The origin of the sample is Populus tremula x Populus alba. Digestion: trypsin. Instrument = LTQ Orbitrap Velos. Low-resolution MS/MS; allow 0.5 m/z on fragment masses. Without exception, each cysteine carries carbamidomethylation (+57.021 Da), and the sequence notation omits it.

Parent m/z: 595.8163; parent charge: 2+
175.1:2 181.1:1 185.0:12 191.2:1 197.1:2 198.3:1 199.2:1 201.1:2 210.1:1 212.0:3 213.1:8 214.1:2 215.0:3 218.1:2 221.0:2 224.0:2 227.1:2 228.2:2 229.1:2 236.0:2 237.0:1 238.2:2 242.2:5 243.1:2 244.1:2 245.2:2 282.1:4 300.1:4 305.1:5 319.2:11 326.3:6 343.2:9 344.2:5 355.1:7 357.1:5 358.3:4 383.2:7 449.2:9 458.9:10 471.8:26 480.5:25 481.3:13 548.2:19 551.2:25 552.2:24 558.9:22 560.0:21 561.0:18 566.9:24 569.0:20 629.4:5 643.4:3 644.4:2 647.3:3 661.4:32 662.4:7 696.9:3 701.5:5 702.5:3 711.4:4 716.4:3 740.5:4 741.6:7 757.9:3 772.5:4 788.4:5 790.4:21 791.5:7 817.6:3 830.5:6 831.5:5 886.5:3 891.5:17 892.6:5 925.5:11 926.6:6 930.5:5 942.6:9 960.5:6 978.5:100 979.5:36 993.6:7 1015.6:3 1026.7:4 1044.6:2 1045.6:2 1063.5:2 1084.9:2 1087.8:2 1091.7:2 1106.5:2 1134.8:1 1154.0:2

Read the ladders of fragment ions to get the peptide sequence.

A precursor at m/z 595.8163 with charge 2+ means a neutral mass of 1189.618 Da.

y fragments, read from the C-terminus, starting with one water and one proton (19.018):
y2 218.1: +199.1 = maybe A + K/Q; order not shown
y3 305.1: +87.0 = S
y5 548.2: +243.1 = maybe D + K/Q, or E + N, or G + W, or R + S; order not shown
y6 661.4: +113.2 = L/I
y7 790.4: +129.0 = E
y8 891.5: +101.1 = T
y9 978.5: +87.0 = S
From the final y ion to the full peptide (MH+): 212.1 = maybe D + P, or L/I + V; order not shown

With a proton (1.007) as the starting point, the b ladder from the N-terminus reads:
b(n) 300.1: +299.1 = maybe L/I + W; order not shown
b(n) 886.5: +586.4 = unidentified residues
b(n) 1044.6: +158.1 = maybe A + S, or G + T; order not shown
Difference between MH+ less water and the last b ion: 128.0 = K/Q

Joining the ladders at b 1044.6 and y 218.1: 71.1 = A

So far the sequence reads [gap 212.1]STEL[gap 243.1]SA(K/Q), with masses in place of the unread parts. Read L as L or I.

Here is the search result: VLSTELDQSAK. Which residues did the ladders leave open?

Gap 212.1 -> VL (212.152)
Gap 243.1 -> DQ (243.086)
Total: 1189.619 Da calculated, 1189.618 Da from the precursor.

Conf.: 0.99
Fragment matches: y9 at 978.5; y9 13C at 979.5; y6 at 661.4; y7 at 790.4; y5 at 548.2; y8 at 891.5; a2 at 185.0; y7 13C at 791.5; y6 13C at 662.4; b4-18 at 383.2; y9-18 at 960.5; y8 13C at 892.6; y3 at 305.1; b3-18 at 282.1; b3 at 300.1; b8 at 886.5; y2 at 218.1; y2-17 at 201.1; b10 at 1044.6